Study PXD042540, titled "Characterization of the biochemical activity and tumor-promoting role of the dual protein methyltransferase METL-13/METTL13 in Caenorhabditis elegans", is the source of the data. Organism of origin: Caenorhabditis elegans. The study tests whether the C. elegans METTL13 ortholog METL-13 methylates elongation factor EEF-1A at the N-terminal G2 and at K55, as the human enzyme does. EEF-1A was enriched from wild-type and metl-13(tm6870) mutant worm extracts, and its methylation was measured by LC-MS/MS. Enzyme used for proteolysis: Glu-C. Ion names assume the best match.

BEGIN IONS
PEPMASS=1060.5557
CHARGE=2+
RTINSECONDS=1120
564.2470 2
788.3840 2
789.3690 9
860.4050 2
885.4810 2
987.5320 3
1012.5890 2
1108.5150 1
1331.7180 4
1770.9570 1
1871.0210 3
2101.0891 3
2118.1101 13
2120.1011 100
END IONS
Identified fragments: {"y5": 564.25, "y7 +PQ": 789.37, "y8 +A": 860.41, "y10 +TF": 1108.52, "b10": 1012.59, "b13 +TFA": 1331.72, "b17": 1770.96, "precursor": 2120.10}
Peptide matches:
- TGIIKPGM[Oxidation]VVTFAPQN[Deamidated]VTTE: 70%
- TGIIKPGM[Oxidation]VVTFAPQ[Deamidated]NVTTE: 5%
- none of these: 25%
Observed mass: 2119.097 Da